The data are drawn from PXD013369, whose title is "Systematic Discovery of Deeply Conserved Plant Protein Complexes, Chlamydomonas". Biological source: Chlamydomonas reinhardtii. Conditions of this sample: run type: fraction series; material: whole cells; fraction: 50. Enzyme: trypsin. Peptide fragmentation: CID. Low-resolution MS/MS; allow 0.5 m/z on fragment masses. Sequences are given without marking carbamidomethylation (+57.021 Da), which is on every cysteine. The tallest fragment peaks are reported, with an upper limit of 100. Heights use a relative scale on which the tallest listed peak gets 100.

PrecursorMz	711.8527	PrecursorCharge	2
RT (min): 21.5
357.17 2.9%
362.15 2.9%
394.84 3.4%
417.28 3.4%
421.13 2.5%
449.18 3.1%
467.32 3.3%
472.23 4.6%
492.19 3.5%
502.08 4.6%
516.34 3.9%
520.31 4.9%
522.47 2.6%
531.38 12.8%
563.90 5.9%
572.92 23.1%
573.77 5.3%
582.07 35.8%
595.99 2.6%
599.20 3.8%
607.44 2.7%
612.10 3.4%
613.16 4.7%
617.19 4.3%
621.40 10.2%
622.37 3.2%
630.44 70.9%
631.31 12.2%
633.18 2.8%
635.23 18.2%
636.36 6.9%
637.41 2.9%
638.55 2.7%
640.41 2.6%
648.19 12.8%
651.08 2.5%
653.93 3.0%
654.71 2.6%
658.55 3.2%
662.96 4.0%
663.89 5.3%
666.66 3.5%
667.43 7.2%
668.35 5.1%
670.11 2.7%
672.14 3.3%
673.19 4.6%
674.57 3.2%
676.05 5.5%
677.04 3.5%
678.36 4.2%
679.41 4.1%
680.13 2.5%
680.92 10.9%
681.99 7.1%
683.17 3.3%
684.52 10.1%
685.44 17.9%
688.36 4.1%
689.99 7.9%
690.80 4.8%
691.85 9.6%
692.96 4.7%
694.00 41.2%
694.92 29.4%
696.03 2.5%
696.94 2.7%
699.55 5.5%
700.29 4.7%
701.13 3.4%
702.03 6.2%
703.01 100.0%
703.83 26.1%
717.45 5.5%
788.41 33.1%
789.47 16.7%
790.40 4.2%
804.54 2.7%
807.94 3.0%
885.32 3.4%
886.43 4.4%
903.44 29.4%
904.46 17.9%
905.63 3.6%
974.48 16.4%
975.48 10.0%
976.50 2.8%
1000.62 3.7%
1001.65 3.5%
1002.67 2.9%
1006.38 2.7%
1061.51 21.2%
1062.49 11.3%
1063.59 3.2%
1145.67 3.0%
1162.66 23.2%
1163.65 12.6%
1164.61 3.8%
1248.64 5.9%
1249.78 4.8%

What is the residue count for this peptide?
It contains 13 residues.

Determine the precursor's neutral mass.
Neutral mass: 1421.691 Da; formula: (m/z − 1.00728) × 2.

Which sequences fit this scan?
1. YPTSADASNVNKR, probability 0.99

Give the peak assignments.
703.01: p-H2O(2+)
630.44: y5 or y12(2+)
582.07: y11(2+)
788.41: y7
903.44: y8
1162.66: y11
572.92: y11-H2O(2+)
1061.51: y10
635.23: b6
904.46: y8+i
789.47: y7+i
974.48: y9
531.38: y10(2+)
1163.65: y11+i
1062.49: y10+i
621.40: y12-H2O(2+)
975.48: y9+i
636.36: b6+i
1248.64: b12
717.45: y6
520.31: b5
1249.78: b12+i
886.43: y8-NH3
617.19: b6-H2O
688.36: b7-H2O
516.34: y4
492.19: a5
417.28: y3
449.18: b4
362.15: b3
1006.38: b10

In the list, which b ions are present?
b3, b4, b5, b6, b10 and b12.

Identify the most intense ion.
That's p-H2O(2+) at m/z 703.01, in other words the whole peptide after loss of water.

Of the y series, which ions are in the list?
y3, y4, y6, y7, y8, y9, y10 and y11.